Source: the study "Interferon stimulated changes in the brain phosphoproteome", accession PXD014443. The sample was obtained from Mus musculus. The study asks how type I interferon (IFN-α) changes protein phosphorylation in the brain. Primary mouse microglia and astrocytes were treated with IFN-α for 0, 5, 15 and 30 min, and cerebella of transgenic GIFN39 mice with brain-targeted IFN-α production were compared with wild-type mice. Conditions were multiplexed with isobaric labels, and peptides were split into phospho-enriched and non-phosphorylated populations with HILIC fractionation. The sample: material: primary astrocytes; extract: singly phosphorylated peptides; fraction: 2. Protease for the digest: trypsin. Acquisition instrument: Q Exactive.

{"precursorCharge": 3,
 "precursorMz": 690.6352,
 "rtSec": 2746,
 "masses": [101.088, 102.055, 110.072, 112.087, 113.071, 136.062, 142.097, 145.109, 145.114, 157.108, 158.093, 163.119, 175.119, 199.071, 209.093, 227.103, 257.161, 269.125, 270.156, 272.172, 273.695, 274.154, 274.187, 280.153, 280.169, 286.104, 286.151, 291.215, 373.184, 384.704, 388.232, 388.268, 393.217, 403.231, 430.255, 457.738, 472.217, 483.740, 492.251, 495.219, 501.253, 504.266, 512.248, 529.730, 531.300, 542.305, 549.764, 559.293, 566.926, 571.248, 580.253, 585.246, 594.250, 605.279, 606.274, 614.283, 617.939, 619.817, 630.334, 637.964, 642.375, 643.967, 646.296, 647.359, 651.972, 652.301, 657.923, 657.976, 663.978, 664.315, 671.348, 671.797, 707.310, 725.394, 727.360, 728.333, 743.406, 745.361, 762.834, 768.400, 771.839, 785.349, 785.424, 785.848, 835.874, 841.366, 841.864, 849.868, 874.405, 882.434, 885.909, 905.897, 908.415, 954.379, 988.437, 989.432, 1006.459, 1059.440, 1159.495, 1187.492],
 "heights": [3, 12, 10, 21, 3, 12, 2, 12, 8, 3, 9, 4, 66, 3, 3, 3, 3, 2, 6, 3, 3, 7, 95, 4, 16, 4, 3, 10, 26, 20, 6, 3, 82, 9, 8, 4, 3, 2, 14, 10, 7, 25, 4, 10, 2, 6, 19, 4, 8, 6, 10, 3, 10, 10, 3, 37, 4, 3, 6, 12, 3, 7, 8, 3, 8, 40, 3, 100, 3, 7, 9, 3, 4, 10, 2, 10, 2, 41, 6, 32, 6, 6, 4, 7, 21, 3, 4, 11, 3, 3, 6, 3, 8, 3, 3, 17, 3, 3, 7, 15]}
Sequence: (itraq4)-EREADEDS(ph)EPEREVR
P(correct): 0.99
Modifications: an iTRAQ 4-plex tag on the N-terminus and phosphorylation on S8
Elemental formula: C76[13C]3H129N25[15N]O37P
Calculated monoisotopic mass: 2068.8821 Da
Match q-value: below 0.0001
Source protein: Ubiquitin carboxyl-terminal hydrolase 39 (Usp39, Q3TIX9)
Position in protein: 74-88
Taxon: Mus musculus
Stretches of unproven order: P10-E11
Marked peaks: y1 (175.119) | y2 (274.187) | y3 (403.231) | y4^2 (280.169) | y6 (785.424) | y6^2 (393.217) | y7^2 (457.738) | b1 (274.154) | b2 (430.255) | b3 (559.293) | b3^2 (280.153) | b4 (630.334) | b5 (745.361) | b5^2 (373.184) | b6 (874.405) | b7 (989.432) | b7^2 (495.219) | y1-H2O (157.108) | y1-NH3 (158.093) | y2-NH3 (257.161) | y4-NH3 (542.305) | y5-NH3 (671.348) | y6-NH3 (768.400) | y6-NH3^2 (384.704) | y8-H3PO4^2 (492.251) | y9-H3PO4^2 (549.764) | y10-H3PO4^2 (614.283) | y11-H3PO4^2 (671.797) | y13-H3PO4^2 (771.839) | b5-NH3 (728.333) | b8-H3PO4^2 (529.730) | b9-H3PO4 (1187.492) | b9-H3PO4^2 (594.250) | b12-H3PO4^2 (785.349) | b13-H3PO4^2 (849.868) | a3 (531.300) | prec-H3PO4^3 (657.976) | internal-EP-H2O (209.093) | internal-EP (227.103) | internal-RE (286.151) | internal-READ (472.217) | internal-EPER (512.248) | imm(E) (102.055) | imm(R-NH3) (112.087) | intact tag (145.109) | b12-H3PO4^2+i (785.848)